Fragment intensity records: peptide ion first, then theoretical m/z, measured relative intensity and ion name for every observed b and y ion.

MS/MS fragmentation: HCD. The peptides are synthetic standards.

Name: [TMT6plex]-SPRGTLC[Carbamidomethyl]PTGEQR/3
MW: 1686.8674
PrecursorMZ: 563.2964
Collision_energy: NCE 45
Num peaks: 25
175.119 100 y1
285.682 16 b3^2
303.178 90 y2
314.192 6 b4^2
317.202 46 b1
344.175 5 y6^2
364.716 9 b5^2
421.258 14 b6^2
432.220 2 y3
489.242 23 y4
501.274 36 b7^2
549.800 4 b8^2
590.289 27 y5
600.324 10 b9^2
628.835 16 b10^2
686.344 7 y12^2
687.342 86 y6
728.425 3 b5
757.385 5 b12^2
841.509 4 b6
847.373 31 y7
960.457 12 y8
1001.540 5 b7
1061.504 4 y9
1118.526 19 y10

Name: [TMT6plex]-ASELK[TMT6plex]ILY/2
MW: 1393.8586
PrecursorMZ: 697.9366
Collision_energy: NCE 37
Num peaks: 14
182.081 2 y1
295.165 2 y2
301.207 20 b1
388.239 9 b2
494.316 100 b5^2
517.282 40 b3
550.858 71 b6^2
607.400 50 b7^2
630.366 29 b4
765.507 15 y4
878.591 12 y5
987.624 3 b5
1007.634 5 y6
1094.666 17 y7

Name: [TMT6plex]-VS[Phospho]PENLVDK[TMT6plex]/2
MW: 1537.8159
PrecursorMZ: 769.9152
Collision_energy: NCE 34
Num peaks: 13
329.239 37 b1
376.276 100 y1
491.303 27 y2
496.237 18 b2
590.371 17 y3
703.455 9 y4
722.332 4 b4
817.498 11 y5
836.375 3 b5
946.541 2 y6
949.459 2 b6
1043.593 44 y7
1163.555 5 b8

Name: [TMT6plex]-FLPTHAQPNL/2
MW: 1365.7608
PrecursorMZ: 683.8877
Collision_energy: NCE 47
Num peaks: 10
132.102 2 y1
246.145 11 y2
343.198 8 y3
377.239 82 b1
413.245 8 b5^2
448.763 2 b6^2
490.323 100 b2
587.375 10 b3
688.423 66 b4
825.482 5 b5

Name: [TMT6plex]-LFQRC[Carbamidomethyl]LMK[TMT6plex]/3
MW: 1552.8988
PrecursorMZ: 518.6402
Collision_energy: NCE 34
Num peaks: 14
343.254 44 b1
376.276 92 y1
387.745 34 b4^2
467.760 18 b5^2
468.770 9 y5^2
490.323 57 b2
507.316 100 y2
524.302 11 b6^2
532.799 12 y6^2
589.822 17 b7^2
606.333 29 y7^2
618.381 34 b3
620.400 42 y3
780.431 41 y4

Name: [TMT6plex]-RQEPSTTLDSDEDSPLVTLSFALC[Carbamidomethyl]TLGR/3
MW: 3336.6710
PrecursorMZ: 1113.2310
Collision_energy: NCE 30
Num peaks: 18
606.303 12 y5
629.335 62 b9^2
719.387 12 y6
730.365 50 b11^2
790.424 25 y7
852.400 100 b13^2
895.916 38 b14^2
937.492 25 y8
1000.984 50 b16^2
1024.524 62 y9
1050.518 50 b17^2
1101.042 25 b18^2
1137.609 38 y10
1238.656 75 y11
1257.664 12 b9
1337.725 25 y12
1547.861 12 y14
1634.893 12 y15